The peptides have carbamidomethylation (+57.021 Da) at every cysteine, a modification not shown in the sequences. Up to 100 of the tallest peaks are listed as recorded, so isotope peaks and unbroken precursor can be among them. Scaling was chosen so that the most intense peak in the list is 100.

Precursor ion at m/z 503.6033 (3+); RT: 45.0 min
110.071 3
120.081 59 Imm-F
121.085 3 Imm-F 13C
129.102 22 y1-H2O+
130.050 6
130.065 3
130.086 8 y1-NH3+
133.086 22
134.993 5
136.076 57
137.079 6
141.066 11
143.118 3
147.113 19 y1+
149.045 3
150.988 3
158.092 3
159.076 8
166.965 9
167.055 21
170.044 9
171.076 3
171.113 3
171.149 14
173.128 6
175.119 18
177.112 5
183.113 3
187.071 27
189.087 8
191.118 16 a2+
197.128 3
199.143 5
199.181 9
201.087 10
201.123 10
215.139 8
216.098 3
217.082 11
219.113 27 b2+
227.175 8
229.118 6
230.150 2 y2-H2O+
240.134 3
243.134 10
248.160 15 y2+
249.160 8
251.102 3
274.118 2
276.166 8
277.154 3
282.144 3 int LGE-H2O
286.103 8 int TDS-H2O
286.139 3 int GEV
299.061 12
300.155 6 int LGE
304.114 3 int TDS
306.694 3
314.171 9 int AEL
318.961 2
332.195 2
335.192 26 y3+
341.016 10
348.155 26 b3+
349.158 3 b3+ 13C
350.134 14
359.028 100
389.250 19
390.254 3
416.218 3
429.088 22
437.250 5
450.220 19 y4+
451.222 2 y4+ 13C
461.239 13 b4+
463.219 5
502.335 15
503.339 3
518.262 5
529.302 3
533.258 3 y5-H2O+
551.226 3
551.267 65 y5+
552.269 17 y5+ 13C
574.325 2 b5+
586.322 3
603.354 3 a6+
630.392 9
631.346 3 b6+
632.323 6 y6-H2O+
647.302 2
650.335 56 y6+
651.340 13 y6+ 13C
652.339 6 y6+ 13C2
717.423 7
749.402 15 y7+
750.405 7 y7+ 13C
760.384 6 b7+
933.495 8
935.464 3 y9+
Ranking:
* FAELLGEVVTDSTK - very strong, 99%
Modified residues: none
Formula: C67H109N15O24
Calculated monoisotopic mass: 1507.7770 Da
Bond coverage: 12 of 13
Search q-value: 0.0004
Species: Roseburia intestinalis
Precursor neutral mass: 1507.788 Da
Order not shown by the fragments: F1-A2

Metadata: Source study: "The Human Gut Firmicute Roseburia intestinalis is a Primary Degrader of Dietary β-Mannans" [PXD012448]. Sample from Roseburia intestinalis L1-82. Recorded for this sample: strain: L1-82; genome: PRJNA30005; medium: YCFA with 0.5% acetylated galactoglucomannan; time: mid-exponential phase. Digest: trypsin. Fragmentation was carried out by HCD, with Q Exactive as the instrument.